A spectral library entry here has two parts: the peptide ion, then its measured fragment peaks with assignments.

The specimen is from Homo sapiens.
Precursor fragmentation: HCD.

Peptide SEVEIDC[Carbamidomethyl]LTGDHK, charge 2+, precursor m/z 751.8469
102.056: 87 imm E
110.072: 261 imm H
120.082: 112
129.103: 337 y1-H2O
130.087: 135 y1-NH3
133.044: 115 imm C(cam)
136.076: 130
143.119: 160
147.114: 272 y1
154.051: 63
156.077: 79
171.078: 96
171.114: 165
173.129: 84
175.120: 170
187.145: 70 int(LT-CO)
189.088: 328 a2
197.130: 377 int(LT-H2O)
201.088: 135
201.124: 163 int(EV-CO)
212.105: 79
215.140: 187 int(LT)
216.135: 66
217.083: 999 b2
225.125: 70
228.100: 126
229.120: 319 int(EV)
234.146: 309
242.151: 113
248.072: 151
266.162: 83 y2-H2O
284.173: 255 y2
298.142: 67 b3-H2O
304.169: 81
316.153: 304 b3
319.109: 160
349.174: 108
371.194: 66
445.195: 237 b4
448.153: 194
456.225: 131 y4
472.291: 239
529.754: 100 y9++
557.272: 135 y5
585.268: 67 y10-H2O++
643.813: 111 y11++
644.306: 66
651.337: 88
698.850: 191
713.328: 193
718.363: 67
721.832: 70
722.330: 542
742.855: 92
743.345: 120
830.388: 203 y7
848.443: 79
927.399: 65 y8-H2O
945.414: 372 y8
949.479: 73
1010.985: 64
1058.502: 222 y9
1187.540: 179 y10
1286.597: 66
Confidence in the match: very high

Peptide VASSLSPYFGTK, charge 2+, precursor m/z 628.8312
120.081: 101 imm F
129.102: 110 y1-H2O
134.993: 124
136.075: 97 imm Y
143.118: 426 a2
147.112: 57 y1
171.099: 33
171.113: 530 b2
173.129: 47 int(SL-CO)
175.119: 46
183.149: 43
196.133: 90
201.123: 137 int(SL)
211.144: 41
213.159: 32
213.992: 55
232.003: 39
255.019: 177
258.144: 51 b3
261.124: 104 int(PY)
270.146: 175
272.159: 34
273.028: 218
274.012: 54
284.009: 306
284.185: 211
295.183: 33
297.029: 38
301.142: 54
305.181: 114 y3
315.039: 121
327.164: 92 b4-H2O
341.181: 96
356.689: 33 y6++
372.165: 506
387.180: 34
413.265: 93
430.267: 47
452.250: 220 y4
455.970: 158
466.953: 122
471.988: 197
479.969: 49
491.257: 36 y9-H2O++
496.992: 422
498.926: 86
499.341: 38
507.969: 168
520.991: 56
561.277: 142
570.288: 35 y11-H2O++
615.318: 82 y5
712.366: 763 y6
773.356: 193
781.387: 83 y7-H2O
799.397: 999 y7
843.453: 39
912.480: 225 y8
938.914: 34
983.497: 87
999.522: 183 y9
1086.549: 699 y10
1139.578: 40 y11-H2O
1157.587: 168 y11
Confidence in the match: very high